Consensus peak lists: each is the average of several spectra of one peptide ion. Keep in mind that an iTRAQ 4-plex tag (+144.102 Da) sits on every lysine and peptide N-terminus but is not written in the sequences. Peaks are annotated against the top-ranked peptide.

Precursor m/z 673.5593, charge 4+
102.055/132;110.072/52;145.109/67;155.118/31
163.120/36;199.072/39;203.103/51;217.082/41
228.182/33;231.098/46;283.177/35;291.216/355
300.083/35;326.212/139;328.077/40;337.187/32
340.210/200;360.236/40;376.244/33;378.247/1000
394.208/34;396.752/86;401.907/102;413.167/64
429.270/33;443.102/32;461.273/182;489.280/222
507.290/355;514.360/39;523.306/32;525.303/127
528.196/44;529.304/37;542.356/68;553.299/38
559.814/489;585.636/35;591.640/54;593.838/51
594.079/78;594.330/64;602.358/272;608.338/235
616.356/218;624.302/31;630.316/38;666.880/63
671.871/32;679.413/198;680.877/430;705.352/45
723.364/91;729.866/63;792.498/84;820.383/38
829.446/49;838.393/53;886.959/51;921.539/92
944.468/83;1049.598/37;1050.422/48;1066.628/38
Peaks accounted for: 291.22 [y1]; 378.25 [y2]; 507.29 [y3]; 608.34 [y4]; 723.36 [y5]; 838.39 [y6]; 429.27 [b2]; 542.36 [b3]; 679.41 [b4]; 340.21 [b4 2+]; 792.50 [b5]; 396.75 [b5 2+]; 921.54 [b6]; 461.27 [b6 2+]; 1049.60 [b8]; 525.30 [b8 2+]; 729.87 [b11 2+]; 360.24 [y2-H2O]; 489.28 [y3-H2O]; 705.35 [y5-H2O]; 820.38 [y6-H2O]; 559.81 [b9-H3PO4 2+]; 616.36 [b10-H3PO4 2+]; 680.88 [b11-H3PO4 2+]; 514.36 [a3]; 199.07 [int DT-H2O]; 203.10 [int TE-CO]; 217.08 [int DT]; 231.10 [int TE]; 102.06 [imm(E)]; 110.07 [imm(H)]; 145.11 [tag ion]
What it could be:
  RQLHIEGAS[Phospho]LELS[Phospho]DDDTESK	high
PTMs: phosphorylation on S9 and phosphorylation on S13 | Theoretical neutral mass: 2690.2081 Da | Cleavages seen: 13 of 19 | From protein: Myosin-10 (Myh10, Q61879) | Organism: Mus musculus | Stretches of unproven order: R1-Q2, G7-A8, S9-E11, L12-D14

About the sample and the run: Origin (species): Mus musculus. Fragmentation was carried out by HCD.